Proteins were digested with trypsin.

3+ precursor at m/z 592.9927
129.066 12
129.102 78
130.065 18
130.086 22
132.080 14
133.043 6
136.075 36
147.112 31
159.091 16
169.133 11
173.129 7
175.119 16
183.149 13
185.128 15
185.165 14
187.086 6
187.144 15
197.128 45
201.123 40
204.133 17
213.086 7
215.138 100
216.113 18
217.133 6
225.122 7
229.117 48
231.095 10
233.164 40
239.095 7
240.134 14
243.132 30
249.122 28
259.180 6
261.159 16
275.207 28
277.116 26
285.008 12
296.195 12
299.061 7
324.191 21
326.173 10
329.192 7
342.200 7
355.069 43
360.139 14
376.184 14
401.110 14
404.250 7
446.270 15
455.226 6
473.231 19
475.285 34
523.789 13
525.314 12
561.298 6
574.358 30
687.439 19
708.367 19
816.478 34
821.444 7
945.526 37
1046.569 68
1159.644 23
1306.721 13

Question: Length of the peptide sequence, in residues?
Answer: 15 residues.

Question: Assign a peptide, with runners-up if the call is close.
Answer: ELVEFLTEEIVAEKK
Estimated confidence: firm, 99%

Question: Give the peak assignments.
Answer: {"215.138": "a2", "129.102": "y1-18", "1046.569": "y9", "945.526": "y8", "816.478": "y7", "475.285": "y4", "147.112": "y1", "243.132": "b2", "574.358": "y5", "275.207": "y2", "1159.644": "y10", "130.086": "y1-17", "324.191": "b3-18", "687.439": "y6", "376.184": "internal-VEF", "360.139": "internal-TEE", "1306.721": "y11", "523.789": "y9^2+", "225.122": "b2-18", "404.250": "y3", "342.200": "b3"}

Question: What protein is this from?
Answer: Complement component 1 q subcomponent binding protein-like protein (Q1HR26, Aedes aegypti), residues 80 to 94 (not unique: other genes encoding it, 1).

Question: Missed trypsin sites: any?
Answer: Missed after K14; count 1.

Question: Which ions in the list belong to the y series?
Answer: y1, y2, y3, y4, y5, y6, y7, y8, y9, y10 and y11.